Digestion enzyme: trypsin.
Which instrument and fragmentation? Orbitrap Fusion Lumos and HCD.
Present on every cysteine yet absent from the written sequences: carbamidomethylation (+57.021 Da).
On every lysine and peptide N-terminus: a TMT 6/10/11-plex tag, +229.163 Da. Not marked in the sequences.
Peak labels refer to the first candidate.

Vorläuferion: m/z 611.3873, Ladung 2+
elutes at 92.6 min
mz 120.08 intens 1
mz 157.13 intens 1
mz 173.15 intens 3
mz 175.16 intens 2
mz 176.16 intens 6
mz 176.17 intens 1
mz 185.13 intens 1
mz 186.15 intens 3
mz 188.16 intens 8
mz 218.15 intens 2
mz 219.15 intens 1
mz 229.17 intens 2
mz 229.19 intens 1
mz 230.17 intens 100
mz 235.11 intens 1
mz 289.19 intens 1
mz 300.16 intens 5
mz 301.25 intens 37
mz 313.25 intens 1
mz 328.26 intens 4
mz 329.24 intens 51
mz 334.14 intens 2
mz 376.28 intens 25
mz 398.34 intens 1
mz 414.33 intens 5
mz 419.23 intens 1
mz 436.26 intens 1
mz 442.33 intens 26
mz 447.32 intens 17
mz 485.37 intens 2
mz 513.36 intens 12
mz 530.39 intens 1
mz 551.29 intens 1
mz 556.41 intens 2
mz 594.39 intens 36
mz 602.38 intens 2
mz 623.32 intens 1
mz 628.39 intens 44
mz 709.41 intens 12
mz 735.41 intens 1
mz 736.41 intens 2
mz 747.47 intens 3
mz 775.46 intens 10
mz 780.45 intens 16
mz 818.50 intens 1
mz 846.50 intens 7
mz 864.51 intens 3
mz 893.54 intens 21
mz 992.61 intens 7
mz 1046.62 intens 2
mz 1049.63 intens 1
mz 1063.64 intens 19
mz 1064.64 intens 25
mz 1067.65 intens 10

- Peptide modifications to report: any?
  None.

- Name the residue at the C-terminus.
  That is lysine (K).

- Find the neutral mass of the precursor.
  Applying (m/z − 1.00728) × 2 yields 1220.760 Da.

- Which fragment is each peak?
  376.28 -> y_1, 447.32 -> y_2, 594.39 -> y_3, 709.41 -> y_4, 780.45 -> y_5, 893.54 -> y_6, 329.24 -> b_1, 442.33 -> b_2, 513.36 -> b_3, 628.39 -> b_4, 775.46 -> b_5, 846.50 -> b_6, 301.25 -> a_1, 414.33 -> a_2, 485.37 -> a_3, 747.47 -> a_5, 818.50 -> a_6, 602.38 -> precursor-H2O^2, 157.13 -> internal-LA-CO, 185.13 -> internal-LA, 300.16 -> internal-LAD, 334.14 -> internal-ADF, 120.08 -> immonium F, 230.17 -> cleaved tag

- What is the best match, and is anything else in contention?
  1. VLADFAK (high)